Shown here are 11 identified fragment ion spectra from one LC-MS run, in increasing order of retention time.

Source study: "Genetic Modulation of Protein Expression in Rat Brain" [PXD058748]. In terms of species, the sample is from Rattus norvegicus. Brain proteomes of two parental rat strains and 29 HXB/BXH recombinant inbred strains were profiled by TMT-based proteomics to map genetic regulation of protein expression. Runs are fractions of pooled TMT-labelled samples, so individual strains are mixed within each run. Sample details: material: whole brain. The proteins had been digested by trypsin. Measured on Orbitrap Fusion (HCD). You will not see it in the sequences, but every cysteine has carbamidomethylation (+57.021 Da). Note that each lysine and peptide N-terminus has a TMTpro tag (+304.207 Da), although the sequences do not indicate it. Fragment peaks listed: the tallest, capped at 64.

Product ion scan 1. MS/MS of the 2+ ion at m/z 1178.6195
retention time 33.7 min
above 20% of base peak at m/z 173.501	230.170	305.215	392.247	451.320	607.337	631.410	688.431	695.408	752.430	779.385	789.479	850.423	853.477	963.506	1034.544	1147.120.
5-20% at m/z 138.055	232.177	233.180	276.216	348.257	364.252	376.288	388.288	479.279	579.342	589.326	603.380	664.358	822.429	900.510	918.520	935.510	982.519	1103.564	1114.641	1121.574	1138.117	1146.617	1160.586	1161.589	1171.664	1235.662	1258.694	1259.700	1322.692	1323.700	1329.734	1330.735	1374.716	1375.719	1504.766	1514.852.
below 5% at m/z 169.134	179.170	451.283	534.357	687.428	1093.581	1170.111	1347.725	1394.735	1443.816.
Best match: SSQGDALASGPVETGPM[Oxidation]K (prob. 0.99)
Elemental formula: C87[13C]14H168N22[15N]4O35S
Intensity explained: 78%
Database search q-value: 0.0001
Residues whose order the peaks leave open: G10-V12, P16-M17
Assignments:
305.215 tag ion
364.252 a1
392.247 b1
451.283 a2
451.320 y1
479.279 b2
534.357 y2-64
579.342 a3
589.326 b3-18
607.337 b3
631.410 y3-64
664.358 b4
688.431 y4-64
695.408 y3
752.430 y4
779.385 b5
789.479 y5-64
822.429 a6
850.423 b6
853.477 y5
918.520 y6-64
935.510 a7
963.506 b7
982.519 y6
1034.544 b8
1093.581 a9
1103.564 b9-18
1114.641 y8-64
1121.574 b9
1146.617 parent-64^2
1160.586 b10-18
1161.589 b10-18 M+1
1170.111 parent-17^2
1171.664 y9-64
1235.662 y9
1258.694 y10-64
1322.692 y10
1323.700 y10 M+1
1329.734 y11-64
1330.735 y11-64 M+1
1374.716 b12
1375.719 y11-18

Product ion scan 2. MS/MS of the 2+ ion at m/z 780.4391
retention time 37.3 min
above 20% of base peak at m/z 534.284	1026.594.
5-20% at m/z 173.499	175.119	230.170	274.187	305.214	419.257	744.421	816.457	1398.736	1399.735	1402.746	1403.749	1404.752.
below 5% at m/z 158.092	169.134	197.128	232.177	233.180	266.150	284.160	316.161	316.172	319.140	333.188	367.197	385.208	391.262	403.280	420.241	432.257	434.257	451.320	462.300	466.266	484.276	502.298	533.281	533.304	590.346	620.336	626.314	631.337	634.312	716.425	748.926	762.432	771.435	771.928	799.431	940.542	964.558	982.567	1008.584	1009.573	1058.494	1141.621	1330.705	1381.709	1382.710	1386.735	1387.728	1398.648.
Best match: NDPLPVSTVGTR (prob. 0.99)
Elemental formula: C61[13C]7H115N17[15N]2O22
Intensity explained: 64%
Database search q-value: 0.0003
Residues whose order the peaks leave open: P5-V6, G10-T11
Assignments:
158.092 y1-17
169.134 int(PV-28)
175.119 y1
197.128 int(PV)
266.150 int(PVS-18)
284.160 int(PVS)
305.214 tag ion
316.161 y3-17
333.188 y3
385.208 int(PVST)
391.262 a1
419.257 b1
432.257 y4
484.276 int(PVSTV)
533.304 y5
534.284 b2
620.336 y6
631.337 b3
716.425 a4
744.421 b4
771.435 parent-18^2
771.928 parent-17^2
799.431 y8-17
816.457 y8
940.542 b6
1008.584 y10-18
1009.573 b7-18
1026.594 y10
1141.621 y11

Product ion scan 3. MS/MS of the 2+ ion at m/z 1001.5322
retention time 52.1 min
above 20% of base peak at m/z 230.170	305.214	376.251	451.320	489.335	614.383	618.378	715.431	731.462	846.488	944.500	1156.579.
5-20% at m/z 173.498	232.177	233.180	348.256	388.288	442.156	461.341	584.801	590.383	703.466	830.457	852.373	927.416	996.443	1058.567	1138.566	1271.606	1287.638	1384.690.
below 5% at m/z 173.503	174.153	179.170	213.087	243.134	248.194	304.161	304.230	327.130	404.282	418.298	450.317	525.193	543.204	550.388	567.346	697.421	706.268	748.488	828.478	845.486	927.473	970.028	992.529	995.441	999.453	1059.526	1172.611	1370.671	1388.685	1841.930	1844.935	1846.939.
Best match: ALELDPDNDTYK (prob. 0.99)
Elemental formula: C76[13C]14H142N16[15N]4O30
Intensity explained: 82%
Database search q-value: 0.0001
Residues whose order the peaks leave open: none
Assignments:
213.087 int(DP)
243.134 int(LE)
305.214 tag ion
327.130 int(PDN)
348.256 a1
376.251 b1
442.156 int(DPDN)
451.320 y1
461.341 a2
489.335 b2
543.204 int(PDNDT)
590.383 a3
614.383 y2
618.378 b3
697.421 y3-18
703.466 a4
706.268 int(PDNDTY)
715.431 y3
731.462 b4
828.478 b5-18
830.457 y4
846.488 b5
927.473 y5-17
944.500 y5
992.529 parent-18^2
1058.567 b7
1059.526 y6
1138.566 y7-18
1156.579 y7
1172.611 b8
1271.606 y8
1287.638 b9
1370.671 b10-18
1384.690 y9
1388.685 b10

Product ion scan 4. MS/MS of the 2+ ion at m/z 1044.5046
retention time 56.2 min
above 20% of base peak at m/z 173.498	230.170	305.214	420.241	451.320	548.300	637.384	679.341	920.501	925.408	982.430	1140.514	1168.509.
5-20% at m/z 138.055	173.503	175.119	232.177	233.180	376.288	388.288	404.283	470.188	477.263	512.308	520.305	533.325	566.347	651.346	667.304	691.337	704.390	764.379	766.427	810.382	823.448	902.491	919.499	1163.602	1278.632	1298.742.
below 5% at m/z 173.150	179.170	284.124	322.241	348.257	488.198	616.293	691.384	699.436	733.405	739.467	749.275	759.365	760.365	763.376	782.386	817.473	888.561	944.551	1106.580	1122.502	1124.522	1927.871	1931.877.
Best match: DGAMMDGWPGEADK (prob. 0.99)
Elemental formula: C77[13C]14H140N18[15N]4O29S2
Intensity explained: 70%
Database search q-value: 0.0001
Residues whose order the peaks leave open: none
Assignments:
284.124 int(PGE)
305.214 tag ion
420.241 b1
451.320 y1
470.188 int(PGEAD)
477.263 b2
520.305 a3
548.300 b3
566.347 y2
637.384 y3
651.346 a4
679.341 b4
766.427 y4
782.386 a5
810.382 b5
823.448 y5
902.491 y6-18
920.501 y6
925.408 b6
982.430 b7
1106.580 y7
1140.514 a8
1163.602 y8
1168.509 b8
1278.632 y9

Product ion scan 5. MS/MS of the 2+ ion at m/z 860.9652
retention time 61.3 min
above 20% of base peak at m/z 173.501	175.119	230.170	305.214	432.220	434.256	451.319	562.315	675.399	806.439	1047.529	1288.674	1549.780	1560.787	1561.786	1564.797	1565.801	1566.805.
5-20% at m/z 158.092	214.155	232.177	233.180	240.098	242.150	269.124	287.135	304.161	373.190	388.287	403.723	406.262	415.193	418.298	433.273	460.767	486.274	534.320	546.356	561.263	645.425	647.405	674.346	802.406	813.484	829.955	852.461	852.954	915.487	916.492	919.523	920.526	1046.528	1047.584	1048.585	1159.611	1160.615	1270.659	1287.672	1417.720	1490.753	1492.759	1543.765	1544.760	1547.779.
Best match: EQIMLQIEQER (prob. 0.99)
Elemental formula: C67[13C]7H126N18[15N]2O24S
Intensity explained: 38%
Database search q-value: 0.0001
Residues whose order the peaks leave open: none
Assignments:
158.092 y1-17
175.119 y1
287.135 y2-17
304.161 y2
305.214 tag ion
373.190 int(QIM)
406.262 a1
415.193 y3-17
432.220 y3
434.256 b1
486.274 int(QIML)
534.320 a2
561.263 y4
562.315 b2
647.405 a3
674.346 y5
675.399 b3
802.406 y6
806.439 b4
915.487 y7
916.492 y7 M+1
919.523 b5
1046.528 y8
1047.584 b6
1048.585 b6 M+1
1159.611 y9
1287.672 y10

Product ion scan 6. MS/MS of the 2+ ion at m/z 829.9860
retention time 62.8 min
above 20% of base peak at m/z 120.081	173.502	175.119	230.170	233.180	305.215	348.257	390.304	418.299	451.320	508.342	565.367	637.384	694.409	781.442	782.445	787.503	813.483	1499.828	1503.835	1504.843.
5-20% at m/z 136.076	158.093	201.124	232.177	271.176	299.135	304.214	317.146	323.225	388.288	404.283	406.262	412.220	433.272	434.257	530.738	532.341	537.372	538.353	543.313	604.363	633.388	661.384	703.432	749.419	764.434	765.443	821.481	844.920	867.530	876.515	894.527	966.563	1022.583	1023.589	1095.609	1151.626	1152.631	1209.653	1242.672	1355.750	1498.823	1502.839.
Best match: LFESIQEGK (prob. 0.99)
Elemental formula: C63[13C]14H125N13[15N]4O22
Intensity explained: 38%
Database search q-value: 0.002
Residues whose order the peaks leave open: none
Assignments:
120.081 F immonium
305.215 tag ion
390.304 a1
418.299 b1
451.320 y1
508.342 y2
537.372 a2
565.367 b2
637.384 y3
694.409 b3
765.443 y4
781.442 b4
876.515 b5-18
894.527 b5
1022.583 b6
1151.626 b7

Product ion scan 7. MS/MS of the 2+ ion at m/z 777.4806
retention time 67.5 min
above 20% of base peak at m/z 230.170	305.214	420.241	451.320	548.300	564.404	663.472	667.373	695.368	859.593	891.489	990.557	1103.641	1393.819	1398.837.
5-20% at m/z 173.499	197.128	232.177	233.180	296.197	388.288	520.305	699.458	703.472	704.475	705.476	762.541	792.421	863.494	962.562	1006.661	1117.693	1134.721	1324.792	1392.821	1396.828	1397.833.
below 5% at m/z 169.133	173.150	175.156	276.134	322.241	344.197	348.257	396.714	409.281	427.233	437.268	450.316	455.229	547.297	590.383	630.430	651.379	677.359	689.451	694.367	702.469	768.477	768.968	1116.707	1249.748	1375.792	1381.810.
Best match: DQFPVVLK (prob. 0.99)
Elemental formula: C61[13C]14H122N12[15N]4O18
Intensity explained: 78%
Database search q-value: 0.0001
Residues whose order the peaks leave open: none
Assignments:
169.133 int(PV-28)
197.128 int(PV)
276.134 int(QF)
296.197 int(PVV)
305.214 tag ion
344.197 int(FPV)
409.281 int(PVVL)
420.241 b1
451.320 y1
520.305 a2
548.300 b2
564.404 y2
663.472 y3
667.373 a3
677.359 b3-18
695.368 b3
762.541 y4
768.477 parent-18^2
768.968 parent-17^2
792.421 b4
859.593 y5
863.494 a5
891.489 b5
962.562 a6
990.557 b6
1006.661 y6
1103.641 b7
1117.693 y7-17
1134.721 y7

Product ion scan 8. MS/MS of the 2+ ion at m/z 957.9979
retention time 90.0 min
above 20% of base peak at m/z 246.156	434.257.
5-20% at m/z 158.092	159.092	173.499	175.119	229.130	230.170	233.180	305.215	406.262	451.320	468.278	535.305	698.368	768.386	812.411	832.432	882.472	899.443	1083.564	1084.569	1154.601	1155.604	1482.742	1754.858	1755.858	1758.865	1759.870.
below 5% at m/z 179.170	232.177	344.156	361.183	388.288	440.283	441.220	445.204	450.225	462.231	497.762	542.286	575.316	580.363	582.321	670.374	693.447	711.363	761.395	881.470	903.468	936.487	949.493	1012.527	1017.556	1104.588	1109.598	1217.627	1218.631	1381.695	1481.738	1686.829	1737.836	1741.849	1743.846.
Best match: ETYNSLAAWLTDAR (prob. 0.99)
Elemental formula: C79[13C]7H132N20[15N]2O27
Intensity explained: 59%
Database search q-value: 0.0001
Residues whose order the peaks leave open: none
Assignments:
158.092 y1-17
159.092 W immonium
175.119 y1
229.130 y2-17
246.156 y2
305.215 tag ion
344.156 y3-17
361.183 y3
406.262 a1
434.257 b1
445.204 y4-17
462.231 y4
535.305 b2
575.316 y5
670.374 a3
698.368 b3
761.395 y6
812.411 b4
832.432 y7
899.443 b5
903.468 y8
949.493 parent-17^2
1012.527 b6
1083.564 b7
1084.569 b7 M+1
1154.601 b8
1155.604 b8 M+1
1217.627 y11
1481.738 y13

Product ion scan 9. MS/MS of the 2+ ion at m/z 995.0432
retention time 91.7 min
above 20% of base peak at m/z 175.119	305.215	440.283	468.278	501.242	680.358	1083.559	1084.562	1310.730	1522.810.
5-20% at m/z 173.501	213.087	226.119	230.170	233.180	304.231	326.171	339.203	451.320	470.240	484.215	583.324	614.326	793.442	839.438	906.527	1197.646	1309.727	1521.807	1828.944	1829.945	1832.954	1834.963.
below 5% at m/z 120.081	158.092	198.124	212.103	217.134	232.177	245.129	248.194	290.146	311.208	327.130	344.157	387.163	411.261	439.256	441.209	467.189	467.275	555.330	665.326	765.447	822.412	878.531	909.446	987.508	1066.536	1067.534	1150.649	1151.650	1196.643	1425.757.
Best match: YPDLLPFPQIPNDR (prob. 0.99)
Elemental formula: C87[13C]7H142N20[15N]2O25
Intensity explained: 71%
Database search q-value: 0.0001
Residues whose order the peaks leave open: P2-D3, P6-F7, P8-Q9, P11-N12
Assignments:
120.081 F immonium
158.092 y1-17
175.119 y1
198.124 int(PQ-28)
212.103 int(PN)
213.087 int(PD)
217.134 int(PF-28)
226.119 int(PQ)
245.129 int(PF)
290.146 y2
305.215 tag ion
326.171 int(PDL)
327.130 int(PND)
339.203 int(PQI)
387.163 y3-17
439.256 int(PDLL)
440.283 a1
468.278 b1
470.240 int(PFPQ)
484.215 y4-17
501.242 y4
583.324 int(PFPQI)
614.326 y5
665.326 int(PQIPND)
680.358 b3
765.447 a4
793.442 b4
822.412 y7-17
839.438 y7
878.531 a5
906.527 b5
1066.536 y9-17
1067.534 y9-17 M+1
1083.559 y9
1150.649 b7
1151.650 b7 M+1
1196.643 y10
1309.727 y11
1521.807 y13

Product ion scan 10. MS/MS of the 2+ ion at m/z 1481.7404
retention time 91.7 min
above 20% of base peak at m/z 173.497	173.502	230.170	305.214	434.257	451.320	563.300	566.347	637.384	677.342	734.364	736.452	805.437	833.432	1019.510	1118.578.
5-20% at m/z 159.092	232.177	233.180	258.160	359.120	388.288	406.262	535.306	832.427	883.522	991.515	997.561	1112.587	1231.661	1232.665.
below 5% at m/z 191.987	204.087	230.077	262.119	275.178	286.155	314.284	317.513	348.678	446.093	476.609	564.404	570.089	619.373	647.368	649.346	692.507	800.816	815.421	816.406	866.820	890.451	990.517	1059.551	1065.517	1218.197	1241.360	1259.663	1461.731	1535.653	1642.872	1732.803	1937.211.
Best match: EENGVWVLNDENFDNFVADK (prob. 0.99)
Elemental formula: C120[13C]14H198N28[15N]4O43
Intensity explained: 79%
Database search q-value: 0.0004
Residues whose order the peaks leave open: N9-N12
Assignments:
159.092 W immonium
230.077 int(ND)
258.160 int(VW-28)
262.119 int(NF)
286.155 int(VW)
305.214 tag ion
359.120 int(NDE)
406.262 a1
434.257 b1
451.320 y1
535.306 a2
563.300 b2
566.347 y2
619.373 y3-18
637.384 y3
649.346 a3
677.342 b3
734.364 b4
736.452 y4
805.437 a5
815.421 b5-18
816.406 b5-17
833.432 b5
883.522 y5
991.515 a6
997.561 y6
1019.510 b6
1065.517 y15^2
1112.587 y7
1118.578 b7
1231.661 b8
1232.665 b8 M+1
1259.663 y8

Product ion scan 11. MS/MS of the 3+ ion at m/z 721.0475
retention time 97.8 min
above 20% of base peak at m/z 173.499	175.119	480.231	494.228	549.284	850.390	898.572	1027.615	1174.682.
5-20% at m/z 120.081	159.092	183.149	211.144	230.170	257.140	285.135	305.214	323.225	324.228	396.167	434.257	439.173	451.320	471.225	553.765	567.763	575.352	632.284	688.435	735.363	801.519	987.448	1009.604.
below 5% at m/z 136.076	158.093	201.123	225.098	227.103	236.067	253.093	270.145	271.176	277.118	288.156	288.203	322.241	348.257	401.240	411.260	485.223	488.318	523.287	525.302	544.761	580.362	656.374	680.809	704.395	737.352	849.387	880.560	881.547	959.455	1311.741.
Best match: EDWDHFEPLLSSLLR (prob. 0.99)
Elemental formula: C93[13C]7H150N22[15N]2O29
Intensity explained: 81%
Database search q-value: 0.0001
Residues whose order the peaks leave open: S12-L13
Assignments:
120.081 F immonium
158.093 y1-17
159.092 W immonium
175.119 y1
183.149 int(PL-28)
201.123 int(LS)
211.144 int(PL)
225.098 int(DH-28)
227.103 int(EP)
253.093 int(DH)
257.140 int(HF-28)
270.145 int(LSS-18)
271.176 y2-17
277.118 int(FE)
285.135 int(HF)
288.156 int(LSS)
288.203 y2
305.214 tag ion
324.228 int(PLL)
401.240 int(LLSS)
411.260 int(PLLS)
434.257 b1
439.173 int(WDH)
485.223 b5-18^2
488.318 y4
494.228 b5^2
549.284 b2
567.763 b6^2
575.352 y5
632.284 b7^2
656.374 y11^2
680.809 b8^2
688.435 y6
735.363 b3
737.352 b9^2
801.519 y7
850.390 b4
880.560 y8-18
881.547 y8-17
898.572 y8
959.455 a5
987.448 b5
1009.604 y9-18
1027.615 y9
1174.682 y10
1311.741 y11